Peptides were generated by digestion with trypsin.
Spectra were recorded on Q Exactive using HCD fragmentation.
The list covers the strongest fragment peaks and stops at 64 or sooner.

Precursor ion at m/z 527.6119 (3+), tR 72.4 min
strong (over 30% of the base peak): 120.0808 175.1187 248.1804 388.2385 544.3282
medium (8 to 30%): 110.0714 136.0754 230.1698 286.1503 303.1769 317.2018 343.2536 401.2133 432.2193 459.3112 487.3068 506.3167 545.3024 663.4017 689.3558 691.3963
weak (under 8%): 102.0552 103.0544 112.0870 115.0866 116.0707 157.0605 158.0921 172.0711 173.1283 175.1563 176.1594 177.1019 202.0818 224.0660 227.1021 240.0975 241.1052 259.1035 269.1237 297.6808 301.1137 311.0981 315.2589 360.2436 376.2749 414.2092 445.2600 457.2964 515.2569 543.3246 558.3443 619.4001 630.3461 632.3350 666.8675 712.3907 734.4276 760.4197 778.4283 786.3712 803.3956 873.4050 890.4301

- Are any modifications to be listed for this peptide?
  Yes, the peptide is modified: a TMT 6/10/11-plex tag on the N-terminus.

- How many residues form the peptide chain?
  It has 13 residues.

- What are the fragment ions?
  y1+ +R 175.1187, y2+ +Q 303.1769, y3+ +E 432.2193, y4+ +L 545.3024, y5+ +S 632.3350, y6+ +G 689.3558, y7+ +N 803.3956, y8+ +S 890.4301, b1+ +(+229.16)-S 317.2018, b2+ +A 388.2385, b3+ +V 487.3068, b4+ +G 544.3282, b5+ +F 691.3963, b6+ +S 778.4283, y1-NH3+ 158.0921, y2-NH3+ 286.1503, y3-H2O+ 414.2092, y7-NH3+ 786.3712, y8-NH3+ 873.4050, b6-H2O+ 760.4197, a2+ 360.2436, a3+ 459.3112, a5+ 663.4017, internal NG 172.0711, internal SN 202.0818, internal SNG 259.1035, immonium E 102.0552, immonium R-NH3 112.0870, immonium F 120.0808, whole tag 230.1698

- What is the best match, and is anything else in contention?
  (+229.16)-SAVGFSNGSLEQR (confident)

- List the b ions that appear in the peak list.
  b1, b2, b3, b4, b5 and b6.

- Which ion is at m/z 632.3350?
  m/z 632.3350 = y5+; the last 5 residues (SLEQR), charge 1+.

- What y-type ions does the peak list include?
  y1, y2, y3, y4, y5, y6, y7 and y8.

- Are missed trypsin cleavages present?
  Missed cleavages: none.